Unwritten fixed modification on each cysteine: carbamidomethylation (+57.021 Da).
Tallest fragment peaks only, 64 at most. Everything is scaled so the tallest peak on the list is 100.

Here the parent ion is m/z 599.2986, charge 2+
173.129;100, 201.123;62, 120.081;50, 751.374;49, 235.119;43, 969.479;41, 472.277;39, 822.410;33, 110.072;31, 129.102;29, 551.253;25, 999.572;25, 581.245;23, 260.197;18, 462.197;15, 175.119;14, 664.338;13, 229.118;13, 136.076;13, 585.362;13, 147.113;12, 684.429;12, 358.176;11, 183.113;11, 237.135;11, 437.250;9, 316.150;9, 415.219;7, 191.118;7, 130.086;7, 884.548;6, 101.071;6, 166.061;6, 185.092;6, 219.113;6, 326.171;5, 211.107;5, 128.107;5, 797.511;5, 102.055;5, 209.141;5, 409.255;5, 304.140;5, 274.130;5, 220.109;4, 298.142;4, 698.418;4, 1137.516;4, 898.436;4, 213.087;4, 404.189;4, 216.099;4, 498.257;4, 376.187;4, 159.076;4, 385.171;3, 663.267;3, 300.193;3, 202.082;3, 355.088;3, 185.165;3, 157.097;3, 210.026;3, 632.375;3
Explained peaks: 175.119 = y1 +R; 404.189 = y3 +ND; 551.253 = y4 +F; 664.338 = y5 +L; 751.374 = y6 +S; 822.410 = y7 +A; 969.479 = y8 +F; 229.118 = b2 +EV; 376.187 = b3 +F; 211.107 = b2-H2O; 358.176 = b3-H2O; 102.055 = a1; 201.123 = a2; 120.081 = Imm-F
Best match: EVFASLFNDR (confidence 99%)
Share of listed intensity explained: 37% | Bond coverage: 7 of 9 | Precursor neutral mass: 1196.583 Da | Stretches of unproven order: E1-V2, N8-D9

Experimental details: The digest was prepared with trypsin. These are deconvoluted peaks, so an ion of higher charge, the precursor included, can appear at its 1+ m/z.